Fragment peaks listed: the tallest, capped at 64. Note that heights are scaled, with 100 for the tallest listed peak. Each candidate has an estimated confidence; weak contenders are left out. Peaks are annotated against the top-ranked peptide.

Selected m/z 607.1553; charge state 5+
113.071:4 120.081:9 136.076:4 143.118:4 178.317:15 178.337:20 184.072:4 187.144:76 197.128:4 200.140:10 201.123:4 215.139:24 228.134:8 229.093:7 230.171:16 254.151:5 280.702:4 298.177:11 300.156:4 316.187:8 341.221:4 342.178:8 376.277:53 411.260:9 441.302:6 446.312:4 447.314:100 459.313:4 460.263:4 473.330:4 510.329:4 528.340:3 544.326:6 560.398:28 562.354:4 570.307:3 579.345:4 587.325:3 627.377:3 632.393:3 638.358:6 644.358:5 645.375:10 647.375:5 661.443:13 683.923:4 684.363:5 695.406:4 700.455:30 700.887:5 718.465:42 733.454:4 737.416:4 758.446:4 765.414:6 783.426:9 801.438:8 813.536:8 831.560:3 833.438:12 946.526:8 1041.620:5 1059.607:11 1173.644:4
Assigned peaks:
y1 +K[+229.1629]: 376.277
y2 +A: 447.314
y3 +I: 560.398
y3^2+: 280.702
y4 +T: 661.443
y5 +G: 718.465
b2 +TL: 215.139
b3 +T: 316.187
b5 +IV: 528.340
b8 +DTG: 801.438
y5-H2O: 700.455
y6-H2O: 813.536
y8-H2O: 1041.620
b2-H2O: 197.128
b3-H2O: 298.177
b4-H2O: 411.260
b5-H2O: 510.329
b8-H2O: 783.426
a2: 187.144
IN-CO internal: 200.140
IN internal: 228.134
NN internal: 229.093
ADL internal: 300.156
LIN internal: 341.221
INN internal: 342.178
TK[+229.1629]-H2O internal: 441.302
TK[+229.1629] internal: 459.313
K[+229.1629]AD internal: 544.326
TK[+229.1629]AD internal: 645.375
GMTK[+229.1629] internal: 647.375
whole tag: 230.171
Potential peptides:
* TLTIVDTGIGMTK[+229.1629]ADLINNLGTIAK[+229.1629] | uncertain, 45%
* TLTLVDTGIGMTK[+229.1629]ADLINNLGTIAK[+229.1629] | uncertain, 45%

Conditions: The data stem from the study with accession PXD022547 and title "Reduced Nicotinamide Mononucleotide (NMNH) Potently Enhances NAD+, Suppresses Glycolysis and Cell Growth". The sample was obtained from Homo sapiens. The sample: material: cultured cells. The digest was prepared with trypsin. Mass spectrometer: Orbitrap Fusion Lumos. Fragmentation method: HCD.